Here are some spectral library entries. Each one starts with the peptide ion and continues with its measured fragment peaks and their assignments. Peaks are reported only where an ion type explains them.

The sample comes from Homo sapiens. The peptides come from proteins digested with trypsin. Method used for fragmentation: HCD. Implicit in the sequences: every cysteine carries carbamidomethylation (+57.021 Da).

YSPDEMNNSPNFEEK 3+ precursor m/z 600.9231
(763.370;100) [y6];
(136.077;58) [Y immonium];
(223.110;46) [a2];
(342.132;27) [PDE internal];
(251.105;26) [b2];
(850.400;19) [y7];
(382.187;16) [y6++];
(129.104;14) [y1-H2O];
(552.271;14) [y4];
(964.446;12) [y8];
(666.318;11) [y5];
(147.114;10) [y1];
(592.228;9) [b5];
(473.177;9) [PDEM internal];
(258.147;8) [y2-H2O];
(767.325;8) [y13-NH3++];
(276.157;8) [y2];
(701.264;8) [PDEMNN internal];
(120.082;7) [F immonium];
(387.192;6) [y3-H2O];
(587.215;4) [PDEMN internal];
(617.257;4) [PNFEE internal]
Estimated confidence: very high, 99%